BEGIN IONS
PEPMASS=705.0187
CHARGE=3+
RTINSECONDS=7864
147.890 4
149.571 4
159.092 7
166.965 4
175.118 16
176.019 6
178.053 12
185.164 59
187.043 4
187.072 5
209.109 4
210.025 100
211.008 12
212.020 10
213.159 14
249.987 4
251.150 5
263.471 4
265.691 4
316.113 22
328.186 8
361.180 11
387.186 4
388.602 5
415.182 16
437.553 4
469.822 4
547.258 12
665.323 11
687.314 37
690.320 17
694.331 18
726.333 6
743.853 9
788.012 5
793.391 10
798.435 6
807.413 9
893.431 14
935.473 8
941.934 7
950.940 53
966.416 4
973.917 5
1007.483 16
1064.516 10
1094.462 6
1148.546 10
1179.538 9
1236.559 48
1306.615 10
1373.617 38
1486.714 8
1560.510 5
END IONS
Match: VIDAEVLHGDEQLFWGER
ID confidence: 99%
PTMs: none; Theoretical neutral mass: 2112.0276 Da; Mass error: +3.1 ppm; Neutral mass: 2112.034 Da
What each peak is: a2 = 185.16, y16^2 = 950.94, y10 = 1236.56, y11 = 1373.62, y11^2 = 687.31, int. DAE = 316.11, y5 = 694.33, y1 = 175.12, y17^2 = 1007.48, int. DAEV = 415.18, y15^2 = 893.43, b2 = 213.16, y4 = 547.26, y3 = 361.18, y8 = 1064.52, y13^2 = 793.39, b12 = 1306.62, y12^2 = 743.85, y6 = 807.41, y9 = 1179.54, y7 = 935.47, y12 = 1486.71, b3 = 328.19, y16-H2O^2 = 941.93, Imm-W = 159.09, int. DA = 187.07, int. LH = 251.15

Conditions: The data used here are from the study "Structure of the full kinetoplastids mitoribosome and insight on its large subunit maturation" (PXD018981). Species in the dataset: Leishmania tarentolae and Trypanosoma cruzi cruzi. Protease used: trypsin. Analysis was carried out on Q Exactive.